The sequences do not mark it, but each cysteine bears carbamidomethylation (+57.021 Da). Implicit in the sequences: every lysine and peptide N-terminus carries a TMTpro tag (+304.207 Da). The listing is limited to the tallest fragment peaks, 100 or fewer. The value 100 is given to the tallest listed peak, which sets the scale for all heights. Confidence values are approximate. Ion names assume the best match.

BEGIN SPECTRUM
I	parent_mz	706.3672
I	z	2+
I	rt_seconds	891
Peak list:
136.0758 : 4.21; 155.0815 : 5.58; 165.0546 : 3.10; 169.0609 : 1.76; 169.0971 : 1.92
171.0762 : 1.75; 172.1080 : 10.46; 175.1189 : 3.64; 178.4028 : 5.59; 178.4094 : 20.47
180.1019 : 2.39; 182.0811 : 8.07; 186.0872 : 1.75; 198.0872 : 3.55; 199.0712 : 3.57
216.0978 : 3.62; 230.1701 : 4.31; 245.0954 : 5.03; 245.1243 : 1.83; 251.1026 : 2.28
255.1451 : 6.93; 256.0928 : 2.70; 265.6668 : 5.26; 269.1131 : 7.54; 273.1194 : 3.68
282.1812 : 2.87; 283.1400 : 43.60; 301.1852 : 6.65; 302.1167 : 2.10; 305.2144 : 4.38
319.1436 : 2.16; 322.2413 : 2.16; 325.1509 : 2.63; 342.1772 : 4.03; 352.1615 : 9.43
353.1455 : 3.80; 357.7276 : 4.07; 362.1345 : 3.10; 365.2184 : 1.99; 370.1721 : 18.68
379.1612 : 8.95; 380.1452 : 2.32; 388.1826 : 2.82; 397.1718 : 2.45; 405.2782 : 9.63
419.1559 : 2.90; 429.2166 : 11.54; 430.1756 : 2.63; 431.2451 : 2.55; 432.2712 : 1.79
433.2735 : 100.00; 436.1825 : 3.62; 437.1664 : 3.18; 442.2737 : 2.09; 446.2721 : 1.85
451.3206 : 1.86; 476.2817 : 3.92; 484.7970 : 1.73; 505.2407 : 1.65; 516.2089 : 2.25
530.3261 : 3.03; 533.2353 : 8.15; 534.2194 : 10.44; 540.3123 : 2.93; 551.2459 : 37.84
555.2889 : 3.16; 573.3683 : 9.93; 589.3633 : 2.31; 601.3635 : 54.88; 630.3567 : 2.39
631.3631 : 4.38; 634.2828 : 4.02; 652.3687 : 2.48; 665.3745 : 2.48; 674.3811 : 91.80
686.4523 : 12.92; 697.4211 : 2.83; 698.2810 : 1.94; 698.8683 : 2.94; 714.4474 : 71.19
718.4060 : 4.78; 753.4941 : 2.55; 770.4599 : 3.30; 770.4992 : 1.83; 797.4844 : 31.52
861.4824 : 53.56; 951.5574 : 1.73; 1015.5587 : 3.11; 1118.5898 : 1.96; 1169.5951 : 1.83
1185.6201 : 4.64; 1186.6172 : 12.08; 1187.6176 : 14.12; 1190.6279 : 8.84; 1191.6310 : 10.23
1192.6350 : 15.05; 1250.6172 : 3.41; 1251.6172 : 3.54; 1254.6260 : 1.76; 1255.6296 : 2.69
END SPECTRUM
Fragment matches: 136.08 [Y immonium] | 155.08 [internal PG] | 169.10 [internal PA] | 182.08 [y1] | 186.09 [internal GQ] | 198.09 [internal QS-H2O] | 216.10 [internal QS] | 245.10 [internal M[+15.9949]P] | 251.10 [y2-H2O] | 269.11 [y2] | 273.12 [internal GQS] | 282.18 [internal PAI] | 283.14 [internal PGQ] | 302.12 [internal M[+15.9949]PG] | 305.21 [intact tag] | 370.17 [internal PGQS] | 379.16 [y3-H2O] | 380.15 [y3-NH3] | 397.17 [y3] | 405.28 [a1] | 429.22 [internal PAIM[+15.9949]] | 430.18 [internal M[+15.9949]PGQ] | 433.27 [b1] | 436.18 [y4-H2O] | 437.17 [y4-NH3] | 530.33 [b2] | 533.24 [y5-H2O] | 534.22 [y5-NH3] | 551.25 [y5] | 573.37 [a3] | 601.36 [b3] | 634.28 [y6-CH4SO] | 686.45 [a4] | 697.42 [b4-NH3] | 698.28 [y6] | 714.45 [b4] | 797.48 [b5-CH4SO] | 861.48 [b5] | 951.56 [b7-CH4SO] | 1015.56 [b7]
Leading candidate: QPAIM[+15.9949]PGQSY (0.99)
Chemical formula: C56[13C]7H99N13[15N]2O19S | Calculated monoisotopic mass: 1410.7138 Da | Explained intensity: 62% | Backbone bonds with an ion: 8 of 9 | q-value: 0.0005 | Source protein: Heterogeneous nuclear ribonucleoprotein L (HNRNPL, P14866) | Protein positions: 456-465 | Organism: Homo sapiens | Observed mass: 1410.720 Da

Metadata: The biological material was derived from Homo sapiens. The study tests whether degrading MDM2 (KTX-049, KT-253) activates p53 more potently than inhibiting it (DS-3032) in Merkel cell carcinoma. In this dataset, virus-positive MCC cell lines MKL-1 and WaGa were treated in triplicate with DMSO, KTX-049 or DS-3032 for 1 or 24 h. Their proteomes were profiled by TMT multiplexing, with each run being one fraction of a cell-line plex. Protease for the digest: trypsin. Instrument: Orbitrap Fusion Lumos (fragmentation by HCD).